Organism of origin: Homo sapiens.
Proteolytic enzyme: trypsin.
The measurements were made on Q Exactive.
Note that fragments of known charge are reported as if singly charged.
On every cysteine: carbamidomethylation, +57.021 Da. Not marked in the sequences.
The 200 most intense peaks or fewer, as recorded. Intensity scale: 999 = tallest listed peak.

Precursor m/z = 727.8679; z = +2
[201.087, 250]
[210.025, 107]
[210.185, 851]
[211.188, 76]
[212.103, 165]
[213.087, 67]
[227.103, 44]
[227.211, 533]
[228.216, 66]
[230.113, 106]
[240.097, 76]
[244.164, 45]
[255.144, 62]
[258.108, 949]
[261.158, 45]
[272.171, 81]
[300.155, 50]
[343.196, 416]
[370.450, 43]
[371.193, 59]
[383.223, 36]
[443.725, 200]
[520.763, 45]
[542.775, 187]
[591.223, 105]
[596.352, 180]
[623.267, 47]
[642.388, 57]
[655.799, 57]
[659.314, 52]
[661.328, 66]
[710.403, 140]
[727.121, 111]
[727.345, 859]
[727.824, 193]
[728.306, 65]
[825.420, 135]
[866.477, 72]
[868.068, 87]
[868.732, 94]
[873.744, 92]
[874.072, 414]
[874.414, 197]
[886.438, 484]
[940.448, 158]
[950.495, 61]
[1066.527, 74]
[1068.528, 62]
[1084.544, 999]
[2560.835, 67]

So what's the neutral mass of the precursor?
Using (m/z − 1.00728) × 2, the mass is 1453.721 Da.

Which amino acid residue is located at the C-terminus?
The residue is lysine (K).

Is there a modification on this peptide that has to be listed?
Modifications to report: none.

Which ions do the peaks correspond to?
261.16 is y2 +NK | 661.33 is y5 +VDW | 886.44 is y7 +PQ | 443.73 is y7²⁺ | 1084.54 is y9 +PT | 542.78 is y9²⁺ | 201.09 is b2 +AE | 258.11 is b3 +G | 371.19 is b4 +L | 1066.53 is y9-H2O | 240.10 is b3-H2O | 230.11 is a3 | 343.20 is a4 | 300.16 is int EGL

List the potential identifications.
{"AEGLPTPQVDWNK": "almost certain"}